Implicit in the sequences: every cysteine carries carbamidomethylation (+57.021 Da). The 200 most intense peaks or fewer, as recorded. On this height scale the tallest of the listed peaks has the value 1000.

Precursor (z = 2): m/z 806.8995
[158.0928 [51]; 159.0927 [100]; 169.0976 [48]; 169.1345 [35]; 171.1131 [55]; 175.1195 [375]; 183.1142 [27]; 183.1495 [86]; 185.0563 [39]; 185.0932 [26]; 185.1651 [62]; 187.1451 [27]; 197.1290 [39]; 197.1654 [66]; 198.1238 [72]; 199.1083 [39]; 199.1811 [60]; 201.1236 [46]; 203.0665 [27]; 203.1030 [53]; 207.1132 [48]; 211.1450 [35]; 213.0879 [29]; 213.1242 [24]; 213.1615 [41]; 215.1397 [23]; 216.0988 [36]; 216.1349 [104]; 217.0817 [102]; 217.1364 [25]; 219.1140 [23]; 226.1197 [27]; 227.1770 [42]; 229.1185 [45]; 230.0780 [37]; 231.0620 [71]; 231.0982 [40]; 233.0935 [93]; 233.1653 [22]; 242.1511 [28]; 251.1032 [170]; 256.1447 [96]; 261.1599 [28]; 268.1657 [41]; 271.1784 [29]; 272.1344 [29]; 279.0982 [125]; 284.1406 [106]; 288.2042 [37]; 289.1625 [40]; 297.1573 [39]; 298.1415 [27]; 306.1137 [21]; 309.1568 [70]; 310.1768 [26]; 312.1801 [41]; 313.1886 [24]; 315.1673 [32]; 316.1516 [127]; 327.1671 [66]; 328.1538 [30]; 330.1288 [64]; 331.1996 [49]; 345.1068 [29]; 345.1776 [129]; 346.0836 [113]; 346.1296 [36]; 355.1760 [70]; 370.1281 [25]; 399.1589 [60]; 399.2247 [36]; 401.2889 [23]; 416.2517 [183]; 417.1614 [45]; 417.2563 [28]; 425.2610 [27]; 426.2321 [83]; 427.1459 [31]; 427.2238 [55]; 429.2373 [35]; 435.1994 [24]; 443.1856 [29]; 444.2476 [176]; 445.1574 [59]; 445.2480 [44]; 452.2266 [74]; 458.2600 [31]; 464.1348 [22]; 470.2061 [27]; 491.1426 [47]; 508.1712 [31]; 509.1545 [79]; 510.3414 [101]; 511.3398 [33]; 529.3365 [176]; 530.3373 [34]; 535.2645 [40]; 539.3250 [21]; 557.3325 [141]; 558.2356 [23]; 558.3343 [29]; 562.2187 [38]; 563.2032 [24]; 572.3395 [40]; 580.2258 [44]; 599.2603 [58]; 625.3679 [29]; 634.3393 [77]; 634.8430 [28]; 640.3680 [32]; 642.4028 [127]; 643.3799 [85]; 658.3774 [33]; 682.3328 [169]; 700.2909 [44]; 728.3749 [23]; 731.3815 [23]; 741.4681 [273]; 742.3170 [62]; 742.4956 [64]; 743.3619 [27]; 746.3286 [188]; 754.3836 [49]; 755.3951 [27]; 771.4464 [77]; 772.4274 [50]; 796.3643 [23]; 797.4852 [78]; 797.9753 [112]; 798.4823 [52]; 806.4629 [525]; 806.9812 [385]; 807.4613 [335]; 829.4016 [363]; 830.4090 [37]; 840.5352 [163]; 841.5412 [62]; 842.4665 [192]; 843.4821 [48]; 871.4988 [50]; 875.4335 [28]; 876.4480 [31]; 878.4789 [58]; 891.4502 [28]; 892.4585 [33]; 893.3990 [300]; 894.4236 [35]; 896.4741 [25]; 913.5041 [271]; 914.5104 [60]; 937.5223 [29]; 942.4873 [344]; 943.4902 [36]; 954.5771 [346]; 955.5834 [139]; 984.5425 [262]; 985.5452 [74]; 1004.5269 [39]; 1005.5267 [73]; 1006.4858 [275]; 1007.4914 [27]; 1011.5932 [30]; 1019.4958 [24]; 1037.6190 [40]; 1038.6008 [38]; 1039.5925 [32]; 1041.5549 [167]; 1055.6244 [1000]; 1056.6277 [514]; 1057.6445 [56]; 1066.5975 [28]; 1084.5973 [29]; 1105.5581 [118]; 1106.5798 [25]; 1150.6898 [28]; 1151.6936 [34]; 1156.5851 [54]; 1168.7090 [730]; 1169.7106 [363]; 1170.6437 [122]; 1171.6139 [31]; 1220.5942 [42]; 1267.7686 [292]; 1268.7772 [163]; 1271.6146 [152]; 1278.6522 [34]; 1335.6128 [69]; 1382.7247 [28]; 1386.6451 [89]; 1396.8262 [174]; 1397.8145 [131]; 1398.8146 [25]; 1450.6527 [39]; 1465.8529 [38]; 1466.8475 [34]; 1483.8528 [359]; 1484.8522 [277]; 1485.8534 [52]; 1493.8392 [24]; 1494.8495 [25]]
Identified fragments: 175.1195 [y1], 312.1801 [y2], 425.2610 [y3], 572.3395 [y4], 842.4665 [y7], 913.5041 [y8], 984.5425 [y9], 634.3393 [y11++], 231.0982 [b2], 346.1296 [b3], 443.1856 [b4], 700.2909 [b6], 158.0928 [y1-NH3], 896.4741 [y8-NH3], 213.0879 [b2-H2O], 203.1030 [a2], 159.0927 [Imm-W], 634.8430 [y11++ isotope], 914.5104 [y8 isotope], 985.5452 [y9 isotope]
Likeliest peptide: TEDPWAAAQAFIHR
How sure: probable, 90%
Formula: C73H105N21O21 | Error: +3.1 ppm | Intensity explained: 10% | Backbone bonds with an ion: 10 of 13 | Protein: Phospholipase A-2-activating protein (A0A8R1WKP8) | Residues: 419-432 | Order not shown by the fragments: T1-E2, A8-A10

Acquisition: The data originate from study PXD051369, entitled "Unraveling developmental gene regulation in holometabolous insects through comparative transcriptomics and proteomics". The sample was prepared from Bombyx mori. Recorded for this sample: material: whole animal; time: pupa, day 3 post-pupation; stage: pupa. Digestion of the proteins employed trypsin. The mass spectrometer used was Orbitrap Exploris 480, with HCD as the fragmentation method.